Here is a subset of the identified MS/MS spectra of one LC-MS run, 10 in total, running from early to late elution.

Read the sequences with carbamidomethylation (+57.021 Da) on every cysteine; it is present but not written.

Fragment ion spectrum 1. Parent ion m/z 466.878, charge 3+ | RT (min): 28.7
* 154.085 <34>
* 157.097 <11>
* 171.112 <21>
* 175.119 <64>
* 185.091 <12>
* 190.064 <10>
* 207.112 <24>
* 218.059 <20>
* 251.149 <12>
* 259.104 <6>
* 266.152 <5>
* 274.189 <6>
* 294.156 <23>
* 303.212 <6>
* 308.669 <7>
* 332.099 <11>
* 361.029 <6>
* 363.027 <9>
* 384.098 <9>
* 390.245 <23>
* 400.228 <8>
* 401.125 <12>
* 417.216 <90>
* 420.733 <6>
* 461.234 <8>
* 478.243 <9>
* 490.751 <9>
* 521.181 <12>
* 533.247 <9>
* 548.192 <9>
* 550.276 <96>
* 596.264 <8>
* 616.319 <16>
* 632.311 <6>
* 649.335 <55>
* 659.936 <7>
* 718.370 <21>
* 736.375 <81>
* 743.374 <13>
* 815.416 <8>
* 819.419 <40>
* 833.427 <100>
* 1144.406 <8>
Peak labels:
- 175.119: y1 +R
- 303.212: y2 +K
- 390.245: y3 +S
- 550.276: y4 +C
- 649.335: y5 +V
- 736.375: y6 +S
- 833.427: y7 +P
- 417.216: y7²⁺
- 490.751: y8²⁺ +F
- 218.059: b2 +CG
- 332.099: b3 +N
- 533.247: y4-NH3
- 632.311: y5-NH3
- 718.370: y6-H2O
- 815.416: y7-H2O
- 401.125: b4-H2O
- 548.192: b5-H2O
- 190.064: a2
- 157.097: int. PS-CO
- 185.091: int. PS
- 259.104: int. GNS
Leading candidate: CGNSFPSVCSKR, probability 0.99
Molecular formula: C56H91N19O19S2
Bond coverage: 10 of 11

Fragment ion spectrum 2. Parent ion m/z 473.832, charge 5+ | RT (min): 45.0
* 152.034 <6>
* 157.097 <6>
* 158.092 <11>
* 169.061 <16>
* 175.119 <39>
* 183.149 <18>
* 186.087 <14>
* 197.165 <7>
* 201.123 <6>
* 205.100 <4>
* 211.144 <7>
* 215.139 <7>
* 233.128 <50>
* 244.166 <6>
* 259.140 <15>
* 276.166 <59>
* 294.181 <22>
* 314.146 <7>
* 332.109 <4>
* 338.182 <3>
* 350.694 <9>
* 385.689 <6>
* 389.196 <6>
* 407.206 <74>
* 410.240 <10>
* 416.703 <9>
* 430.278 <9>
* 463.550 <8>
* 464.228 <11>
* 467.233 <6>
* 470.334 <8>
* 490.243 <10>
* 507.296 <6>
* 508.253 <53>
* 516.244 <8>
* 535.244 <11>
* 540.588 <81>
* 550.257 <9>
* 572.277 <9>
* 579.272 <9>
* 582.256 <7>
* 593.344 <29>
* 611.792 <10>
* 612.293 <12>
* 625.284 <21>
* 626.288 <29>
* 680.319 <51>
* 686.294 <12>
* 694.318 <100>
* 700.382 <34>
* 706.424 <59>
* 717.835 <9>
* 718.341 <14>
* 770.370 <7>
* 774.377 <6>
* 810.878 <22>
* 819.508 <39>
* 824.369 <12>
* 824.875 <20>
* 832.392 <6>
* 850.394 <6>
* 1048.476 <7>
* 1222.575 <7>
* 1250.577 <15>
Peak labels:
- 175.119: y1 +R
- 276.166: y2 +T
- 407.206: y3 +M
- 508.253: y4 +T
- 186.087: b2 +GQ
- 314.146: b3 +Q
- 770.370: b6 +YHR
- 385.689: b6²⁺
- 1250.577: b10
- 694.318: b11²⁺ +H
- 824.369: b13²⁺ +PY
- 259.140: y2-NH3
- 389.196: y3-H2O
- 490.243: y4-H2O
- 700.382: y6-H2O
- 350.694: y6-H2O²⁺
- 169.061: b2-NH3
- 850.394: b7-NH3
- 158.092: a2
- 1222.575: a10
- 183.149: int. PL-CO
- 211.144: int. PL
- 215.139: int. LT
- 824.875: b13²⁺ isotope
Leading candidate: GQQYHRPYGYHPYPLTMTR, probability 0.99
Molecular formula: C108H153N31O28S
Bond coverage: 10 of 18
Protein: Alpha-2-macroglobulin (LOC106612537, A0ABM3FAY5)

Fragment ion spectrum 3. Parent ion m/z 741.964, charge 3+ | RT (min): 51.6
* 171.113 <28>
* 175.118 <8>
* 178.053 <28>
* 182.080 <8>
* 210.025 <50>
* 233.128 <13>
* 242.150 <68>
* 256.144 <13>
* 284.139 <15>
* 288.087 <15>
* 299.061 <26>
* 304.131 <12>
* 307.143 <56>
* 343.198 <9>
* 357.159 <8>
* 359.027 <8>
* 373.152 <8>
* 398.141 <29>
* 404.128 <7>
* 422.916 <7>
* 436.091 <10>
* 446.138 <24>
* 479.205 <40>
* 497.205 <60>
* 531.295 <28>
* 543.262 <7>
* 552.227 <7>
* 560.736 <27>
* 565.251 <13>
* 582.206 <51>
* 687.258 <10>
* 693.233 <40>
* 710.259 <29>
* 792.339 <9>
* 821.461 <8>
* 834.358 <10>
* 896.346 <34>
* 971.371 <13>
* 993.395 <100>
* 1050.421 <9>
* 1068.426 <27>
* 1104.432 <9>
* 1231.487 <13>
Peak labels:
- 307.143: y2 +CK
- 582.206: y4 +CD
- 710.259: y5 +Q
- 896.346: y6 +W
- 993.395: y7 +P
- 497.205: y7²⁺
- 552.227: b10²⁺
- 1231.487: b11 +Q
- 693.233: y5-NH3
- 1104.432: y8-NH3
- 233.128: a2
- 256.144: int. PW-CO
- 284.139: int. PW
- 404.128: int. QCD
- 687.258: int. PWQCD
Leading candidate: YPGCLHGTCGQPWQCDCK, probability 0.90
Molecular formula: C92H134N28O29S4
Bond coverage: 6 of 17

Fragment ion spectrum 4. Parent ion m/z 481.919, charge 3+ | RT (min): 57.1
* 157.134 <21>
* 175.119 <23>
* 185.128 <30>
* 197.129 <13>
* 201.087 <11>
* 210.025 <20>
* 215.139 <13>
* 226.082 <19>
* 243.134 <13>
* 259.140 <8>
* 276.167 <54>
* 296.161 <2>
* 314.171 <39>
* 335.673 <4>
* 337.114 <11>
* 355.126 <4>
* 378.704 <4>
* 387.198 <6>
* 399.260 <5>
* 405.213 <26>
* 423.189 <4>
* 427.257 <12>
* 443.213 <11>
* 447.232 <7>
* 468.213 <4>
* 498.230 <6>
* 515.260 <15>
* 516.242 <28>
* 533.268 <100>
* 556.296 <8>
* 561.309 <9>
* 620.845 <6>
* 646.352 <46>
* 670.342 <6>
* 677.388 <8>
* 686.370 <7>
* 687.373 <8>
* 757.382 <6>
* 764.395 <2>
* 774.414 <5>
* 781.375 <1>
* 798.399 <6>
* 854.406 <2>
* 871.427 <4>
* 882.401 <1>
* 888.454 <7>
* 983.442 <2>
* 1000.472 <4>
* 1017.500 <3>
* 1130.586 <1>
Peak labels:
- 175.119: y1 +R
- 276.167: y2 +T
- 405.213: y3 +E
- 533.268: y4 +Q
- 646.352: y5 +L
- 774.414: y6 +Q
- 888.454: y7 +N
- 1017.500: y8 +E
- 1130.586: y9 +L
- 185.128: b2 +IA
- 314.171: b3 +E
- 427.257: b4 +L
- 556.296: b5 +E
- 670.342: b6 +N
- 798.399: b7 +Q
- 259.140: y2-NH3
- 387.198: y3-H2O
- 515.260: y4-H2O
- 516.242: y4-NH3
- 757.382: y6-NH3
- 378.704: y6-H2O²⁺
- 871.427: y7-NH3
- 1000.472: y8-NH3
- 296.161: b3-H2O
- 781.375: b7-NH3
- 157.134: a2
- 399.260: a4
- 201.087: int. AE
- 215.139: int. EL-CO
- 243.134: int. EL
- 443.213: int. AELE
Leading candidate: IAELENQLQETR, probability 0.99
Molecular formula: C60H102N18O23
Bond coverage: 10 of 11
Protein: Leucine-rich repeat-containing protein DDB_G0290503 isoform X1 (LOC106569441, A0ABM3CUI0)

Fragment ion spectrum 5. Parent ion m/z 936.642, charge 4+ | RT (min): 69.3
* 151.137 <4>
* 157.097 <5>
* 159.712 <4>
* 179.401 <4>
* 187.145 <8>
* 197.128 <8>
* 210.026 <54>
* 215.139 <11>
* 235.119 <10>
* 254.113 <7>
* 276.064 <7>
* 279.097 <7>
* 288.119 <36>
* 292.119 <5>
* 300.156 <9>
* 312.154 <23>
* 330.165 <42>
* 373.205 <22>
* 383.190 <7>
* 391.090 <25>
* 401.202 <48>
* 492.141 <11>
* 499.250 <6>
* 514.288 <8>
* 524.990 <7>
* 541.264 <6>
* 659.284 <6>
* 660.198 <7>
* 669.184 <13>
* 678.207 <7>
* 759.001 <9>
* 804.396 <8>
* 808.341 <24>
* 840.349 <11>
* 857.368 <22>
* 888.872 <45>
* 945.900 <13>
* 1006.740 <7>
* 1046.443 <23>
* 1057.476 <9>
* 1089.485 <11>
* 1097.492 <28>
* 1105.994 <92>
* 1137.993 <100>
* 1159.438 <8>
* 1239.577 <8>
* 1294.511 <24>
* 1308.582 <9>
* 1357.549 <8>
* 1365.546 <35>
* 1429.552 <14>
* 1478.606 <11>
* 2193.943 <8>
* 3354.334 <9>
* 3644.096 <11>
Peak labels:
- 659.284: y5
- 1429.552: y11
- 840.349: y13²⁺ +HI
- 888.872: y14²⁺ +P
- 945.900: y15²⁺ +N
- 1089.485: y18²⁺ +SSI
- 1137.993: y19²⁺ +P
- 759.001: y19³⁺
- 215.139: b2 +LT
- 330.165: b3 +D
- 401.202: b4 +A
- 514.288: b5 +I
- 1294.511: y10-CH4SO
- 1365.546: y11-CH4SO
- 1057.476: y18-CH4SO²⁺
- 1105.994: y19-CH4SO²⁺
- 197.128: b2-H2O
- 312.154: b3-H2O
- 383.190: b4-H2O
- 187.145: a2
- 288.119: int. TDA
- 300.156: int. DAI
- 391.090: int. CDD
- 492.141: int. TCDD
- 499.250: int. PSSIN
Leading candidate: LTDAIDATCDDYDPSSINPHIAHCCNQSYSM(+15.99)R, probability 0.90
Molecular formula: C152H231N45O58S4
Bond coverage: 11 of 31

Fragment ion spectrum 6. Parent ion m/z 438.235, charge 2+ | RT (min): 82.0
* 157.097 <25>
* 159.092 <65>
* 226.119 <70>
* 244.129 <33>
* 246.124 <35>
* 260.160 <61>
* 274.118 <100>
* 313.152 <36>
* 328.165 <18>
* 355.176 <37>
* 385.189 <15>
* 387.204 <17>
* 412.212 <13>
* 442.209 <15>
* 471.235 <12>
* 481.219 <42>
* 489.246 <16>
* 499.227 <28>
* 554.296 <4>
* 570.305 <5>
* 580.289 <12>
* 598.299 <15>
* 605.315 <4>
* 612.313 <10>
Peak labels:
- 260.160: y2 +IQ
- 157.097: b2 +VG
- 244.129: b3 +S
- 226.119: b3-H2O
- 412.212: b5-H2O
- 598.299: b6-H2O
- 246.124: int. SW-CO
- 274.118: int. SW
- 387.204: int. SWI
- 159.092: W immonium
Leading candidate: VGSVSWIQ, probability 0.90
Molecular formula: C40H62N10O12
Bond coverage: 3 of 7
Protein: Leucine-rich repeat-containing protein DDB_G0290503 isoform X1 (LOC106569441, A0ABM3CUI0)

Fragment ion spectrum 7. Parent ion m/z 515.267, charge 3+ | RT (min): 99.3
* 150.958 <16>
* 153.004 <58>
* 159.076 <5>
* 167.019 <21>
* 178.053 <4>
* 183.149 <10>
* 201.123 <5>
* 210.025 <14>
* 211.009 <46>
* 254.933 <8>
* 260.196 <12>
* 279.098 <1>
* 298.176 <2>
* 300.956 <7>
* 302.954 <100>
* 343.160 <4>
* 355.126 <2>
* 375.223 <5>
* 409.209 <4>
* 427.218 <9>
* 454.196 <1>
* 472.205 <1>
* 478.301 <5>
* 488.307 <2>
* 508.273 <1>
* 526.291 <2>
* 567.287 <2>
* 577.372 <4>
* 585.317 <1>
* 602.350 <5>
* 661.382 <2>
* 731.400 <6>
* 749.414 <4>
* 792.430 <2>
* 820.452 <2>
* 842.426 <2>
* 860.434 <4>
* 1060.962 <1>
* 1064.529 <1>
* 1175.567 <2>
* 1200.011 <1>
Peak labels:
- 260.196: y2 +LK
- 375.223: y3 +D
- 488.307: y4 +L
- 602.350: y5 +N
- 860.434: y7 +EE
- 1175.567: y10 +SEV
- 159.076: b2 +GT
- 842.426: y7-H2O
Leading candidate: GTPLSEVEENLDLK, probability 0.90
Molecular formula: C66H110N16O26
Bond coverage: 7 of 13
Protein: Antithrombin-III (LOC106613587, A0A1S3T4H3)

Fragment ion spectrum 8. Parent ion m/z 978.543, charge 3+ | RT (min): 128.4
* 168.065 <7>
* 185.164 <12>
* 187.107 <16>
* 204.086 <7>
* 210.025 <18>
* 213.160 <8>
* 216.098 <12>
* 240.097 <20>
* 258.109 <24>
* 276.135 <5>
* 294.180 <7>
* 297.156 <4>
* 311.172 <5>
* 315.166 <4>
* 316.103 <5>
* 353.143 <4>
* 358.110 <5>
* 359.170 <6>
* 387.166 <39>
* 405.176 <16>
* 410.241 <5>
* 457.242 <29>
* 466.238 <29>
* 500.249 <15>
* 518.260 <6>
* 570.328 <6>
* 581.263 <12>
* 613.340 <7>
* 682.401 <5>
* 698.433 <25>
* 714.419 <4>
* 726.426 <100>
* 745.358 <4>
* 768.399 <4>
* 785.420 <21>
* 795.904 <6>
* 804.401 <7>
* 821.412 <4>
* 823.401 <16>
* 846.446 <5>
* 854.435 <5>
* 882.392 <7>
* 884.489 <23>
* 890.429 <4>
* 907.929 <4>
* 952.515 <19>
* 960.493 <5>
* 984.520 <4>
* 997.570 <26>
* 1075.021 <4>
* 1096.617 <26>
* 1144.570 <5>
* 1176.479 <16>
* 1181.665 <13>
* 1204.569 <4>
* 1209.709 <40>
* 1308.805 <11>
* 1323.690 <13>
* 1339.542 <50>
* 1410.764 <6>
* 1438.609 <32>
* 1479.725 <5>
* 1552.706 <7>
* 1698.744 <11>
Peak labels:
- 294.180: y2 +FK
- 457.242: y3 +Y
- 570.328: y4 +I
- 785.420: y6 +NT
- 884.489: y7 +V
- 997.570: y8 +L
- 1209.709: y10 +LV
- 1308.805: y11 +V
- 613.340: b5
- 726.426: b6 +L
- 952.515: b8 +PE
- 1323.690: b12
- 768.399: y6-NH3
- 804.401: b15-H2O²⁺
- 854.435: b16-NH3²⁺
- 698.433: a6
- 297.156: int. SLN-H2O
- 315.166: int. SLN
Leading candidate: RIQNTLPEGSLNSNTVLVLVNTIYFK, probability 0.90
Molecular formula: C132H217N35O40
Bond coverage: 12 of 25
Protein: Antithrombin-III (LOC106613587, A0A1S3T4H3)

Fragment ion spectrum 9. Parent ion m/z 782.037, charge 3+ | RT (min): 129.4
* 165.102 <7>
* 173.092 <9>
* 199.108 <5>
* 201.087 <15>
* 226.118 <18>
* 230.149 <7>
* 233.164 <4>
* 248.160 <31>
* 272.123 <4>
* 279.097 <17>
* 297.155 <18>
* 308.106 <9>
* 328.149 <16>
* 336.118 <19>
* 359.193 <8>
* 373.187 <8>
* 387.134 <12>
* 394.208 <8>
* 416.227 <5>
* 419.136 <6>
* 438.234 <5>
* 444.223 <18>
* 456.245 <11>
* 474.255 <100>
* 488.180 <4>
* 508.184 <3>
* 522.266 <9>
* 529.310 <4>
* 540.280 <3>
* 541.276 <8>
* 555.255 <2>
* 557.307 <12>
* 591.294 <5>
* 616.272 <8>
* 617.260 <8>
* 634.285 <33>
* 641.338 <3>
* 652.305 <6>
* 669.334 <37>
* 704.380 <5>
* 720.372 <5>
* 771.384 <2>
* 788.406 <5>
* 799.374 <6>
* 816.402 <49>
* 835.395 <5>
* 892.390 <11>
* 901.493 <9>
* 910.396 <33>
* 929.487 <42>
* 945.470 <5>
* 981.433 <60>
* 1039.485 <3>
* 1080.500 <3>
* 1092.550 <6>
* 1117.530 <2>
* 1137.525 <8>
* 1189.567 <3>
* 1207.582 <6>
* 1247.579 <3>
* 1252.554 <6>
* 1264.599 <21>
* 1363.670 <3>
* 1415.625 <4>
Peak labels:
- 248.160: y2 +TK
- 474.255: y4 +PE
- 634.285: y5 +C
- 910.396: y7 +EF
- 981.433: y8 +A
- 1080.500: y9 +V
- 1137.525: y10 +G
- 1252.554: y11 +D
- 1415.625: y12 +Y
- 373.187: b3 +FPQ
- 541.276: b5 +PA
- 669.334: b6 +Q
- 816.402: b7 +F
- 929.487: b8 +I
- 1092.550: b9 +Y
- 1207.582: b10 +D
- 1264.599: b11 +G
- 1363.670: b12 +V
- 230.149: y2-H2O
- 359.193: y3-H2O
- 456.245: y4-H2O
- 616.272: y5-H2O
- 617.260: y5-NH3
- 892.390: y7-H2O
- 652.305: b6-NH3
- 799.374: b7-NH3
- 1189.567: b10-H2O
- 1247.579: b11-NH3
- 641.338: a6
- 788.406: a7
- 901.493: a8
- 173.092: int. AE-CO
- 201.087: int. AE
- 226.118: int. PQ
- 272.123: int. DGV
- 279.097: int. YD
- 297.155: int. QPA
- 308.106: int. FC
- 328.149: int. PET
- 336.118: int. YDG
- 387.134: int. CPE
- 394.208: int. PQPA
- 444.223: int. PAQF
- 488.180: int. CPET
- 508.184: int. AEFC
- 522.266: int. PQPAQ
- 557.307: int. PAQFI
- 720.372: int. PAQFIY
Leading candidate: FPQPAQFIYDGVAEFCPETK, probability 0.98
Molecular formula: C109H154N24O32S
Bond coverage: 13 of 19
Protein: Saxitoxin and tetrodotoxin-binding protein 1 (LOC106611802, A0A1S3SU51)

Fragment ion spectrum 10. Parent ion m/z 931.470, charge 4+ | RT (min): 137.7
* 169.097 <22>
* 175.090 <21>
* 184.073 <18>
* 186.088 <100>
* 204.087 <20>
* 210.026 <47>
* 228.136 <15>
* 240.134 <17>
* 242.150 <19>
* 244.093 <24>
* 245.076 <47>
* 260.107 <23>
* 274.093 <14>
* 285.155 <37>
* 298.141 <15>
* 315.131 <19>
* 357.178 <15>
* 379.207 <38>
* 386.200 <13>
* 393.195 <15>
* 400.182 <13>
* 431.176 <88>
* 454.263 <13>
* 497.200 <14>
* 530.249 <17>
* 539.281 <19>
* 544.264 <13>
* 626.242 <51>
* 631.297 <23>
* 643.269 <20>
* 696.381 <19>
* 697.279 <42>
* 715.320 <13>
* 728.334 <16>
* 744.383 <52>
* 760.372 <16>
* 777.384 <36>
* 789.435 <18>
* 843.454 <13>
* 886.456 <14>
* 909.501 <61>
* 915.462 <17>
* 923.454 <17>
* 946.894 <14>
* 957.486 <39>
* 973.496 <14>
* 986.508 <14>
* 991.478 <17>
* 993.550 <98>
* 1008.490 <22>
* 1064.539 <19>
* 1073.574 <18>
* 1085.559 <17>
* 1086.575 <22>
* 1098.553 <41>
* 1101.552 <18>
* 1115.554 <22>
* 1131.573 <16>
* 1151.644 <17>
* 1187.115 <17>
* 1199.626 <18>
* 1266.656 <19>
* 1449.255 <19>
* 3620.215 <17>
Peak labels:
- 393.195: y3 +SMR
- 530.249: y4 +H
- 631.297: y5 +T
- 744.383: y6 +I
- 843.454: y7 +V
- 957.486: y8 +N
- 1085.559: y9 +Q
- 186.088: b2 +AN
- 285.155: b3 +V
- 400.182: b4 +D
- 643.269: b6 +NE
- 1098.553: b11
- 497.200: b5-NH3
- 626.242: b6-NH3
- 697.279: b7-NH3
- 923.454: b18-NH3²⁺
- 242.150: int. ALG
- 315.131: int. NEA
- 357.178: int. DIQ
Leading candidate: ANVDNEALGLTGNIILTH(+15.99)ADLTM(+15.99)DIQNVITHSMR, probability 0.90
Molecular formula: C156H260N46O55S2
Bond coverage: 12 of 33
Protein: Apolipoprotein B-100 isoform X1 (apobb.1, A0A1S3M8X5)

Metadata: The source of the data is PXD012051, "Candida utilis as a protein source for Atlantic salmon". Sample source (organism): Salmo salar. Proteins were cut into peptides with trypsin. Spectra from Q Exactive.